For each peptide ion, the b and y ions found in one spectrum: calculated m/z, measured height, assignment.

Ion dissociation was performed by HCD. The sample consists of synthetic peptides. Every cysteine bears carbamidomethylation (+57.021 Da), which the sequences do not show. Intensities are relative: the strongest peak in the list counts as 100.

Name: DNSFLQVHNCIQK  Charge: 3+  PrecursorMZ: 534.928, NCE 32
<pre>
mz[147.113]=27 "y1+"
mz[230.077]=48 "b2+"
mz[275.171]=8 "y2+"
mz[317.109]=8 "b3+"
mz[400.198]=9 "y6++"
mz[449.732]=11 "y7++"
mz[513.761]=17 "y8++"
mz[570.303]=100 "y9++"
mz[643.837]=34 "y10++"
mz[662.329]=35 "y5+"
mz[687.353]=31 "y11++"
mz[799.388]=72 "y6+"
mz[898.456]=41 "y7+"
mz[1026.515]=8 "y8+"
</pre>

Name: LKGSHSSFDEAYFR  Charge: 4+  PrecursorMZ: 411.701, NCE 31
<pre>
mz[175.119]=33 "y1+"
mz[242.186]=6 "b2+"
mz[243.129]=9 "y3++"
mz[262.153]=2 "b5++"
mz[299.208]=1 "b3+"
mz[322.187]=77 "y2+"
mz[386.240]=6 "b4+"
mz[422.719]=6 "b8++"
mz[474.217]=1 "y7++"
mz[480.233]=43 "b9++"
mz[485.251]=100 "y3+"
mz[523.299]=5 "b5+"
mz[544.754]=12 "b10++"
mz[556.288]=26 "y4+"
mz[580.273]=2 "b11++"
mz[610.331]=3 "b6+"
mz[685.330]=2 "y5+"
mz[697.363]=3 "b7+"
mz[844.431]=2 "b8+"
mz[959.458]=8 "b9+"
mz[1088.501]=3 "b10+"
</pre>

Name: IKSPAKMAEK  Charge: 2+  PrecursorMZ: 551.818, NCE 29
<pre>
mz[147.113]=10 "y1+"
mz[242.186]=35 "b2+"
mz[329.218]=15 "b3+"
mz[387.713]=4 "y7++"
mz[431.229]=12 "y8++"
mz[495.276]=25 "y9++"
mz[774.418]=44 "y7+"
mz[861.450]=100 "y8+"
mz[956.523]=4 "b9+"
</pre>

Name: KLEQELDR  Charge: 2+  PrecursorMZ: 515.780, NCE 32
<pre>
mz[175.119]=31 "y1+"
mz[242.186]=9 "b2+"
mz[290.146]=5 "y2+"
mz[371.229]=6 "b3+"
mz[403.230]=10 "y3+"
mz[451.733]=1 "y7++"
mz[532.273]=14 "y4+"
mz[628.330]=2 "b5+"
mz[660.331]=29 "y5+"
mz[741.414]=1 "b6+"
mz[789.374]=100 "y6+"
mz[856.441]=10 "b7+"
mz[902.458]=91 "y7+"
</pre>

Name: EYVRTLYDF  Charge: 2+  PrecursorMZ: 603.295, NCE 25
<pre>
mz[166.086]=83 "y1+"
mz[281.113]=100 "y2+"
mz[293.113]=13 "b2+"
mz[381.711]=2 "b6++"
mz[392.182]=4 "b3+"
mz[444.177]=16 "y3+"
mz[463.243]=1 "b7++"
mz[520.756]=3 "b8++"
mz[538.774]=1 "y8++"
mz[548.283]=6 "b4+"
mz[557.261]=1 "y4+"
mz[649.330]=16 "b5+"
mz[658.308]=1 "y5+"
mz[762.414]=35 "b6+"
mz[814.409]=16 "y6+"
mz[913.478]=25 "y7+"
mz[925.478]=55 "b7+"
mz[1040.505]=49 "b8+"
mz[1076.541]=2 "y8+"
</pre>

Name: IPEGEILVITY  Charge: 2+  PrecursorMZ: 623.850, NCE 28
<pre>
mz[182.081]=47 "y1+"
mz[211.144]=2 "b2+"
mz[283.129]=89 "y2+"
mz[340.187]=2 "b3+"
mz[396.213]=6 "y3+"
mz[526.251]=15 "b5+"
mz[639.335]=24 "b6+"
mz[752.419]=30 "b7+"
mz[851.487]=100 "b8+"
mz[964.571]=40 "b9+"
mz[1065.619]=3 "b10+"
</pre>

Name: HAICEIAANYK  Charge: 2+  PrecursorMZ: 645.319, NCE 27
<pre>
mz[147.113]=11 "y1+"
mz[209.103]=100 "b2+"
mz[310.176]=17 "y2+"
mz[322.187]=22 "b3+"
mz[362.676]=2 "b6++"
mz[398.195]=8 "b7++"
mz[424.219]=14 "y3+"
mz[433.713]=4 "b8++"
mz[482.218]=5 "b4+"
mz[484.729]=3 "y8++"
mz[490.735]=1 "b9++"
mz[495.256]=14 "y4+"
mz[541.271]=1 "y9++"
mz[566.293]=15 "y5+"
mz[572.266]=3 "b10++"
mz[576.790]=1 "y10++"
mz[611.261]=11 "b5+"
mz[679.377]=10 "y6+"
mz[724.345]=15 "b6+"
mz[795.382]=15 "b7+"
mz[808.420]=8 "y7+"
mz[866.419]=15 "b8+"
mz[968.451]=42 "y8+"
mz[980.462]=20 "b9+"
mz[1081.535]=72 "y9+"
mz[1143.525]=8 "b10+"
mz[1152.572]=35 "y10+"
</pre>

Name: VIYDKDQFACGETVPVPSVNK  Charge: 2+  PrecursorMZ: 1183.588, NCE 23
<pre>
mz[213.160]=4 "b2+"
mz[261.156]=10 "y2+"
mz[360.224]=6 "y3+"
mz[447.256]=4 "y4+"
mz[544.309]=100 "y5+"
mz[619.345]=4 "b5+"
mz[734.372]=10 "b6+"
mz[740.430]=88 "y7+"
mz[839.499]=7 "y8+"
mz[862.430]=7 "b7+"
mz[938.467]=5 "y17++"
mz[940.546]=5 "y9+"
mz[1009.499]=12 "b8+"
mz[1077.512]=4 "y19++"
mz[1080.536]=6 "b9+"
mz[1126.610]=10 "y11+"
mz[1240.567]=4 "b10+"
mz[1286.641]=9 "y12+"
mz[1357.678]=9 "y13+"
mz[1426.631]=5 "b12+"
mz[1504.746]=3 "y14+"
mz[1626.747]=24 "b14+"
mz[1747.832]=5 "y16+"
</pre>

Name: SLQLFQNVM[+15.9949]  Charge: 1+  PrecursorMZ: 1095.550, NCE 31
<pre>
mz[166.053]=30 "y1+"
mz[265.122]=34 "y2+"
mz[329.182]=81 "b3+"
mz[379.165]=32 "y3+"
mz[442.266]=91 "b4+"
mz[507.223]=73 "y4+"
mz[589.334]=62 "b5+"
mz[654.292]=54 "y5+"
mz[717.393]=28 "b6+"
mz[767.376]=22 "y6+"
mz[831.436]=43 "b7+"
mz[895.434]=25 "y7+"
mz[930.504]=100 "b8+"
</pre>